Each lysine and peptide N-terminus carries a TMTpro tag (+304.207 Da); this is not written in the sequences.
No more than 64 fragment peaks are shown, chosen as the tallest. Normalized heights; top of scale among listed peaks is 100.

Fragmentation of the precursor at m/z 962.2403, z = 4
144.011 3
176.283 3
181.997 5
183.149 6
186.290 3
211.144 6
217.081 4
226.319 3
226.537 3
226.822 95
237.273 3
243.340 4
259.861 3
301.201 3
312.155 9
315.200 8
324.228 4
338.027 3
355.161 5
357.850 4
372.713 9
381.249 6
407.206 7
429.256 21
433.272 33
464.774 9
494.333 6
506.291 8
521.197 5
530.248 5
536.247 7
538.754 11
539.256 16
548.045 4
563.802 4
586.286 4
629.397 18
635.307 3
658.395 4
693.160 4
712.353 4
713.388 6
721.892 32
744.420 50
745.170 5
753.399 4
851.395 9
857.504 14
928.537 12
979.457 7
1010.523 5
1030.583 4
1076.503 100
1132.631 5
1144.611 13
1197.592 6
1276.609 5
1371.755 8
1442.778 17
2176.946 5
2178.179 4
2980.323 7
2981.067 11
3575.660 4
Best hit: QPVDIATDLNAPILGLYGGQDNSIPQESVETMR
How sure: strong, 90%
Modifications: only the fixed ones
Formula: C160[13C]7H270N42[15N]2O57S
Calculated monoisotopic mass: 3844.9478 Da
Error: -4.1 ppm
Explained intensity: 53%
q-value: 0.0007
Order not fixed by the main ion series: P2-V3, T7-D8, L9-N10, P12-N22, S23-I24, E27-S28, T31-R33
Labelled peaks:
144.011 3 ?
176.283 3 ?
181.997 5 ?
183.149 6 internal PI-CO
186.290 3 ?
211.144 6 internal PI
217.081 4 internal TD
226.319 3 ?
226.537 3 ?
226.822 95 ?
237.273 3 ?
243.340 4 ?
259.861 3 ?
301.201 3 ?
312.155 9 internal PVD
315.200 8 ?
324.228 4 internal PIL
338.027 3 ?
355.161 5 internal PQE
357.850 4 ?
372.713 9 ?
381.249 6 internal PILG
407.206 7 y3
429.256 21 ?
433.272 33 b1
464.774 9 ?
494.333 6 internal PILGL
506.291 8 ?
521.197 5 ?
530.248 5 y9-NH3^2
536.247 7 y4
538.754 11 y9^2
539.256 16 ?
548.045 4 ?
563.802 4 ?
586.286 4 y10-H2O^2
629.397 18 b3
635.307 3 y5
658.395 4 ?
693.160 4 ?
712.353 4 ?
713.388 6 ?
721.892 32 ?
744.420 50 b4
745.170 5 ?
753.399 4 ?
851.395 9 y7
857.504 14 b5
928.537 12 b6
979.457 7 y8
1010.523 5 ?
1030.583 4 ?
1076.503 100 y9
1132.631 5 ?
1144.611 13 b8
1197.592 6 ?
1276.609 5 y11
1371.755 8 b10
1442.778 17 b11
2176.946 5 ?
2178.179 4 ?
2980.323 7 ?
2981.067 11 ?
3575.660 4 ?

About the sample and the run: Enzymatic digestion was performed using trypsin. Data acquired on Orbitrap Fusion Lumos.